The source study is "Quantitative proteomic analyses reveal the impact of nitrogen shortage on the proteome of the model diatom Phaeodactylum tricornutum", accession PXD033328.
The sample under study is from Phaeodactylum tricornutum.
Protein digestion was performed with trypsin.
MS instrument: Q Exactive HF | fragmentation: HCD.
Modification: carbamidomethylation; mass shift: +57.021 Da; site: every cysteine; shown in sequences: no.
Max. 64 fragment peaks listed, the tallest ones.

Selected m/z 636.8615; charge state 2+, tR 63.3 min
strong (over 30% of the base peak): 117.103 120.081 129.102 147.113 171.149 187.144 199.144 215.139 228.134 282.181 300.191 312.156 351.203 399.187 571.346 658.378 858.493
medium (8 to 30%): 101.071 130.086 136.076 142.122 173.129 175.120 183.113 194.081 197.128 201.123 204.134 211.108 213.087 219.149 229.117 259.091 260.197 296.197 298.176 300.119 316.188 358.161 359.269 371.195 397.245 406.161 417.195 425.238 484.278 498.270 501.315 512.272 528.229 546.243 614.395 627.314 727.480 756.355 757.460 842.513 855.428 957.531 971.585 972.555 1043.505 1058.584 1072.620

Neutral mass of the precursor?
Mass (neutral) 1271.708 Da, computed as (m/z − 1.00728) × 2.

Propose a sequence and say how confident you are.
ITTDDLLIVNR (99%)

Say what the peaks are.
| m/z | ion |
|---|---|
| 175.120 | y(1) +R |
| 501.315 | y(4) +IVN |
| 614.395 | y(5) +L |
| 727.480 | y(6) +L |
| 842.513 | y(7) +D |
| 957.531 | y(8) +D |
| 1058.584 | y(9) +T |
| 215.139 | b(2) +IT |
| 316.188 | b(3) +T |
| 546.243 | b(5) +DD |
| 197.128 | b(2)-H2O |
| 298.176 | b(3)-H2O |
| 528.229 | b(5)-H2O |
| 187.144 | a(2) |